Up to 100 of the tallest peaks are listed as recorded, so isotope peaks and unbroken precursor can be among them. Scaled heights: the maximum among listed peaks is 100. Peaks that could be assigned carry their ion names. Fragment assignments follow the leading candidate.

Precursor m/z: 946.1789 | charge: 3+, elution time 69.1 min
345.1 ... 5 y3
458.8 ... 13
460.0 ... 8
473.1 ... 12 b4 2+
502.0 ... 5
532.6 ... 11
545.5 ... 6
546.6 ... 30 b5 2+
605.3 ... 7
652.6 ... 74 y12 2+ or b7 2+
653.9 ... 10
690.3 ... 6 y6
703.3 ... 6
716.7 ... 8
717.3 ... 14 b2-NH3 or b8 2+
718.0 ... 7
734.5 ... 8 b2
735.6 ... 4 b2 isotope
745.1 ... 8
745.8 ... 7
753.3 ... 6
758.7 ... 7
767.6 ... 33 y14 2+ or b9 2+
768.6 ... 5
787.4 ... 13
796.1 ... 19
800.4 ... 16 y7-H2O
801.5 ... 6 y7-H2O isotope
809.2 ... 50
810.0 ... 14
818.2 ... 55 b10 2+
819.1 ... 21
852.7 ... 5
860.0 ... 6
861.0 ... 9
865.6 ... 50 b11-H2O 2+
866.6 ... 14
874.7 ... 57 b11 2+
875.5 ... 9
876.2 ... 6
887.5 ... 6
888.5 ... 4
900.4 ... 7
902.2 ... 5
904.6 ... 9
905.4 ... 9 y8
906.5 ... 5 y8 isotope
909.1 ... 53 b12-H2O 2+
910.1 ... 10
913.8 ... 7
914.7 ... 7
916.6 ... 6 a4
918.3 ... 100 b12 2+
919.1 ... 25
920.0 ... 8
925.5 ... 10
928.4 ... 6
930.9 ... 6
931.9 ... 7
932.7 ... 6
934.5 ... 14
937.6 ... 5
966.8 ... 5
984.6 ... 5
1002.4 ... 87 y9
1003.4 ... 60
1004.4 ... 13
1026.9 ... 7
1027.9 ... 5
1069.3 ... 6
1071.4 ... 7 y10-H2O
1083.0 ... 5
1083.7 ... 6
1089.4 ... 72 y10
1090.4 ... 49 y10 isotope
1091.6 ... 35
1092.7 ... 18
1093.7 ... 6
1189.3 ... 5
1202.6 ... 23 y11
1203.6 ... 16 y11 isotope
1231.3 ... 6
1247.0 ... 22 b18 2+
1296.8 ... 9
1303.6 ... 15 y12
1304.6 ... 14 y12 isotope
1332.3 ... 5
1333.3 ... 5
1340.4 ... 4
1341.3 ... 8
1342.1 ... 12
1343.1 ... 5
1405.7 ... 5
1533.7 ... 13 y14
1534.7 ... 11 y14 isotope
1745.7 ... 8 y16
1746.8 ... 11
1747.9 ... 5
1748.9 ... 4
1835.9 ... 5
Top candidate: (tmt)-FK(tmt)PLFPDETTLSPSQTEDVAR
Match confidence: very strong, 99%
Not ruled out: none close
Mass error: +3.1 ppm
Bonds covered: 11 of 20
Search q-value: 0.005
Taxon: Mus musculus
Neutral mass: 2835.515 Da
Residues whose order the peaks leave open: F1-K2, P3-L4, P6-D7, E8-T9, S14-Q15, T16-D18, V19-R21

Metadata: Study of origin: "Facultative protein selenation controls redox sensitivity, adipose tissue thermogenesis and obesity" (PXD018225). The material is from Mus musculus. Digest: trypsin. Note that the data were acquired on LTQ Orbitrap Velos with CID fragmentation. Low-resolution MS/MS; allow 0.5 m/z on fragment masses.